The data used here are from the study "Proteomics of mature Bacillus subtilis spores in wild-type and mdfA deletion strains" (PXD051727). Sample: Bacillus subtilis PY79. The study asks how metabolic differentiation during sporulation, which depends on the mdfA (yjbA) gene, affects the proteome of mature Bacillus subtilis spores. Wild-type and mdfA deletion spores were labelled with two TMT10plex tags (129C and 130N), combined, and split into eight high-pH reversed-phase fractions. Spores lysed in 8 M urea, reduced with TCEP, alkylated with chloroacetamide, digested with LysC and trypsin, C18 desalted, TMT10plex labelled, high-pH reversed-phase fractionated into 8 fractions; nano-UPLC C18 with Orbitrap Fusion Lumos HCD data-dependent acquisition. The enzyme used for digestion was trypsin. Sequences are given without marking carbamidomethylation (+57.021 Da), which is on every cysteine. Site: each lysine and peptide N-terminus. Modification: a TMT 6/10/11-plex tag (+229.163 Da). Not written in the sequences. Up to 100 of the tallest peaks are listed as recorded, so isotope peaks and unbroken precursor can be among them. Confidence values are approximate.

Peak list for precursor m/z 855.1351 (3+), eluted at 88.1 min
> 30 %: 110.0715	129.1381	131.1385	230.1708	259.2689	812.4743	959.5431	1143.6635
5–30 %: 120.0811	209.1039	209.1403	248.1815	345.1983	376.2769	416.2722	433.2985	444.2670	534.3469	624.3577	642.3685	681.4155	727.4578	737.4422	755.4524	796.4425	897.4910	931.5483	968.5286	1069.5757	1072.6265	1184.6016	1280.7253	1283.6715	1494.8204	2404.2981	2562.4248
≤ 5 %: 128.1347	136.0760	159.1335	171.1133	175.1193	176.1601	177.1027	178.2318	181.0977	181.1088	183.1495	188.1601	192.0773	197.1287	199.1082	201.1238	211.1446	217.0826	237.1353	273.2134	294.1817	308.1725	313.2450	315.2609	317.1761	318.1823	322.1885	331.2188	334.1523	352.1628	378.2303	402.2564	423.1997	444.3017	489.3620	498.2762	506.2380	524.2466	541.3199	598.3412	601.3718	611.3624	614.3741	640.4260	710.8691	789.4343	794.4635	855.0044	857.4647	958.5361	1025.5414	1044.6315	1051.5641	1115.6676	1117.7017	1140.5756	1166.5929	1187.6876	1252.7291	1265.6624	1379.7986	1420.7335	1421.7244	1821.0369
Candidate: DVPTIGFLAHVDTATDFTGK [0.99]
Modifications: only the fixed ones
Calculated monoisotopic mass: 2562.3735 Da
Explained intensity: 78%
Order not fixed by the main ion series: none
Peak labels: 376.2769 y1 | 433.2985 y2 | 534.3469 y3 | 681.4155 y4 | 796.4425 y5 | 897.4910 y6 | 968.5286 y7 | 1069.5757 y8 | 1184.6016 y9 | 1283.6715 y10 | 1420.7335 y11 | 710.8691 y11²⁺ | 345.1983 b1 | 444.2670 b2 | 541.3199 b3 | 642.3685 b4 | 755.4524 b5 | 812.4743 b6 | 959.5431 b7 | 1072.6265 b8 | 1143.6635 b9 | 1280.7253 b10 | 1379.7986 b11 | 1494.8204 b12 | 1051.5641 y8-H2O | 1166.5929 y9-H2O | 1265.6624 y10-H2O | 624.3577 b4-H2O | 737.4422 b5-H2O | 794.4635 b6-H2O | 789.4343 b13-H2O²⁺ | 416.2722 a2 | 614.3741 a4 | 727.4578 a5 | 931.5483 a7 | 1044.6315 a8 | 1115.6676 a9 | 1252.7291 a10 | 171.1133 int(IG) | 181.0977 int(PT-H2O) | 181.1088 int(AH-CO) | 197.1287 int(VP) | 199.1082 int(PT) | 209.1039 int(AH) | 209.1403 int(HV-CO) | 217.0826 int(DT) | 237.1353 int(HV) | 308.1725 int(AHV) | 318.1823 int(IGF) | 322.1885 int(LAH) | 352.1628 int(HVD) | 423.1997 int(AHVD) | 110.0715 immonium H | 120.0811 immonium F | 230.1708 intact tag | 128.1347 tag reporter | 129.1381 tag reporter | 131.1385 tag reporter